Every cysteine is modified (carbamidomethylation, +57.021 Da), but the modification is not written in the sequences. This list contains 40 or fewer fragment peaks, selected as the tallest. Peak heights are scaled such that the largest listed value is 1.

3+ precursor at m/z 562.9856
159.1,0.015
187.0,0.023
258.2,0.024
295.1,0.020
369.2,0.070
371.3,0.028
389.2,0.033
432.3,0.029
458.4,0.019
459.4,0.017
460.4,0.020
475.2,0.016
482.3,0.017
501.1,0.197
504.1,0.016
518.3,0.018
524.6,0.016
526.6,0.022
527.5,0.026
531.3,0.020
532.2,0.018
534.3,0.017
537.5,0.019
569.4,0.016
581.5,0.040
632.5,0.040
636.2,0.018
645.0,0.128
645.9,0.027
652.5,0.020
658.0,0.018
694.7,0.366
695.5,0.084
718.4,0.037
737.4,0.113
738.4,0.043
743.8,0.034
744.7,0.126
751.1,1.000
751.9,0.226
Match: SVIVDNYLPISGGKPK
Chance of being right: 0.60
Could also be: none in contention
Interpreted peaks: y12++ = 645.0; y13++ +V = 694.7; y14++ +I = 751.1; b2 +SV = 187.0; a4 = 371.3; y14+++ or b9++ = 501.1

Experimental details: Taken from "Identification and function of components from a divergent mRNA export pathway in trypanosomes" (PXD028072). Sample: Trypanosoma cruzi Dm28c. The sample: strain: Dm28c; genotype: wild type. Protease for the digest: trypsin. Source instrument: LTQ Orbitrap XL ETD. Fragment m/z values are accurate only to about 0.5.